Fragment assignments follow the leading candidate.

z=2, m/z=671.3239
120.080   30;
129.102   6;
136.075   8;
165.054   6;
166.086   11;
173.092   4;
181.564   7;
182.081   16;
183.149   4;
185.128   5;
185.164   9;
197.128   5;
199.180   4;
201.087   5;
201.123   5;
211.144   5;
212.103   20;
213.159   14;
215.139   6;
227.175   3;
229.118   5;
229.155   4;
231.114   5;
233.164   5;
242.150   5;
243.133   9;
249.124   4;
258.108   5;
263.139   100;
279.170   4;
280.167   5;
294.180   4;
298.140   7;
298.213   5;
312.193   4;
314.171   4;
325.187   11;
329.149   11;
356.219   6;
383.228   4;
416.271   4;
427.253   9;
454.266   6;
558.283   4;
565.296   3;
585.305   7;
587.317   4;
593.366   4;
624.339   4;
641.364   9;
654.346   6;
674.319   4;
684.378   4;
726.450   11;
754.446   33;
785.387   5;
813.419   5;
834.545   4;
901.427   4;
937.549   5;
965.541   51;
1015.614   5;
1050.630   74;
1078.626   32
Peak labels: 182.081 [y1+], 329.149 [y2+], 201.087 [b2+], 298.140 [b3+], 654.346 [b7+], 785.387 [b8+], 565.296 [b6-H2O+], 173.092 [a2+], 120.080 [imm F], 136.075 [imm Y]
Rank 1: AEPLTAAMVEFY (prob. 90%)
PTMs: none | Elemental formula: C62H92N12O19S | Theoretical neutral mass: 1340.6322 Da | Error: +0.8 ppm | Intensity explained: 14%

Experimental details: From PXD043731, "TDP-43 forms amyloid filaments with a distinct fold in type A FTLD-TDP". Source organism: Homo sapiens. Peptides were generated by digestion with chymotrypsin. Fragmentation was carried out by HCD, with Orbitrap Eclipse as the instrument.